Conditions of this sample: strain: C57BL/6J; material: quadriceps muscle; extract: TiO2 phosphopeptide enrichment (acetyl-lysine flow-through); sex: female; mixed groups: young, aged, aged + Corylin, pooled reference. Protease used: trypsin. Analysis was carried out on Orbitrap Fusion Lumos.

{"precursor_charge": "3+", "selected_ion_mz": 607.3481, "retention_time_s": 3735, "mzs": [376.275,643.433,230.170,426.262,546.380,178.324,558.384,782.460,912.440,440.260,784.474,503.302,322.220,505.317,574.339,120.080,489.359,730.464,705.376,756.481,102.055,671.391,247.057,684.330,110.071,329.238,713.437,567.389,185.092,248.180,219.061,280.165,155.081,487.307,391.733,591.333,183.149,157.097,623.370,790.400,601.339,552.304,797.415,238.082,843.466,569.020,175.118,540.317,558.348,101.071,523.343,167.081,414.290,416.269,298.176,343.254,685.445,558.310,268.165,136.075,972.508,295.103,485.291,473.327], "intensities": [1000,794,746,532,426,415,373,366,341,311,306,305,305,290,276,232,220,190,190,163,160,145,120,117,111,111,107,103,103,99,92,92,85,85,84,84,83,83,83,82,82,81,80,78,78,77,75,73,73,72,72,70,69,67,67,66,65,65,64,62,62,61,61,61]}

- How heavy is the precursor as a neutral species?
  A neutral mass of 1819.022 Da follows from (m/z − 1.00728) × 3.

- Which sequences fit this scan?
  [TMT6plex]-VSSPLS[Phospho]PLSPGIK[TMT6plex], 99%

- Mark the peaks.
  tag ion 230.17 | internal-PGI 268.17 | internal-SPL-H2O 280.17 | internal-SPL 298.18 | y4++ 322.22 | b1 329.24 | y1 376.28 | b2 416.27 | b3-H2O 485.29 | y2 489.36 | b3 503.30 | y8-H3PO4++ 505.32 | y3 546.38 | prec-H2O+++ 601.34 | y4 643.43 | a5 685.45 | b5 713.44 | y5 730.46 | b6-H3PO4 782.46